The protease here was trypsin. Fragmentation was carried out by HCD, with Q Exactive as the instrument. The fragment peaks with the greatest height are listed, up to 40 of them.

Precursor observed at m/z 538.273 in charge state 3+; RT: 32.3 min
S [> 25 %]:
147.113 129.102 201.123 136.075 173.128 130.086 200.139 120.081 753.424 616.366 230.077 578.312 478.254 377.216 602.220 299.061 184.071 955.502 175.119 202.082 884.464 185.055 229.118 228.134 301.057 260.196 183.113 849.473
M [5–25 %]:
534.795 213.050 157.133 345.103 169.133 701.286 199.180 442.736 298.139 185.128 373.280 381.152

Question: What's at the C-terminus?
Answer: Lysine (K).

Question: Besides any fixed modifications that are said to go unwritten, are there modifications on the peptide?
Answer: No.

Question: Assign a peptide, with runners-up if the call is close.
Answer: NDDLSLAMHGADLLK (confidence 99%)

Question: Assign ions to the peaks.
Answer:
ion	m/z
y1-H2O	129.102
y1-NH3	130.086
y1	147.113
internal LA-CO	157.133
internal LS-CO	173.128
internal LS-H2O	183.113
internal LA	185.128
internal LS	201.123
a2	202.082
b2-NH3	213.050
internal DL	229.118
b2	230.077
y2	260.196
b3	345.103
y3	373.280
y7++	377.216
internal HGAD	381.152
y8++	442.736
y9++	478.254
y10++	534.795
y11++	578.312
y6	616.366
y7	753.424
y8	884.464
y9	955.502

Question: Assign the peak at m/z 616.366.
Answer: It is y6 at m/z 616.366: the last 6 residues (GADLLK), charge 1+.

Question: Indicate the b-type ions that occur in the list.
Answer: b2 and b3.

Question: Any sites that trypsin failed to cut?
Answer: None present.

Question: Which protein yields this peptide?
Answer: Methylthioribose-1-phosphate isomerase (gcn, B5Y9H1, Coprothermobacter proteolyticus), residues 131 to 145.